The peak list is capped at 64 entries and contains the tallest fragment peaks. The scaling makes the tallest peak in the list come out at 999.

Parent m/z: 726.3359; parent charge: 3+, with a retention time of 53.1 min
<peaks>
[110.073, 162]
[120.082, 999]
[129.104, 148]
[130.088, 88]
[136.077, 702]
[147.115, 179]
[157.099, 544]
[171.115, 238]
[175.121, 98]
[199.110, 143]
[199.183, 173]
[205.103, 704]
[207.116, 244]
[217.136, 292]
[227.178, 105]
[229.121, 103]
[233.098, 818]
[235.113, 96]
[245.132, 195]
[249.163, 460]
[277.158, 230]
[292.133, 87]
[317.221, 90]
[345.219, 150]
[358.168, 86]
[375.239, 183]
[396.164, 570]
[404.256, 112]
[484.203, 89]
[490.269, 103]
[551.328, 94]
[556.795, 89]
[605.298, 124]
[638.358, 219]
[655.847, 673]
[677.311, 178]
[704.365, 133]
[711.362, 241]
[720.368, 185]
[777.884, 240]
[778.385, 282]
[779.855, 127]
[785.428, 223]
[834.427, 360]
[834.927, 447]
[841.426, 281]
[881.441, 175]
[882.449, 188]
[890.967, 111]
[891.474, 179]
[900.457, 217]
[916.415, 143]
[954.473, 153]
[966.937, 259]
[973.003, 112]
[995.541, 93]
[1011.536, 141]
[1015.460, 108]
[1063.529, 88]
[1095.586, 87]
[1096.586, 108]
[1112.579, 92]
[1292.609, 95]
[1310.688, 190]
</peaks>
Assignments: Imm-F at 120.082, Imm-Y at 136.077, a(2) at 217.136, y(17)^2+ at 966.937, y(7) at 785.428, y(6) at 638.358, y(8) at 900.457, b(2) at 245.132, y(8)-H2O at 882.449, y(1) at 147.115, y(18)^3+ at 677.311, Imm-H at 110.073, y(1)-H2O at 129.104, y(16)^2+ at 916.415, y(13)^2+ at 779.855, y(4) at 404.256, y(18)^2+ at 1015.460, y(11) at 1292.609, y(5) at 551.328, y(3) at 317.221, y(1)-NH3 at 130.088, y(9) at 1063.529, int FSG at 292.133
Leading candidate: FPTAMAHEDNYDFSFSGLK (very high, 99%)
Mods: none | Monoisotopic mass: 2175.9572 Da | Precursor error: +13.2 ppm | Cleavages seen: 13 of 18 | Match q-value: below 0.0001 | Precursor neutral mass: 2175.986 Da
Probably mixed in: TMYILDEPTTGLHVDDISR/3 at m/z 726.03, with y(1) at 175.121, b(2) at 233.098, y(3) at 375.239, b(3) at 396.164, y(4) at 490.269, y(5) at 605.298, y(6) at 704.365, y(7) at 841.426, y(9) at 1011.536, y(10) at 1112.579, y(12) at 1310.688

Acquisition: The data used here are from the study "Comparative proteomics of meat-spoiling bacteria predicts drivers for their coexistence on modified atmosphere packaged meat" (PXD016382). Sample details: material: bacterial cells; medium: meat simulation medium; time: exponential growth phase. Protein digestion was performed with trypsin. For these measurements the instrument was Q Exactive HF-X and fragmentation was done by HCD.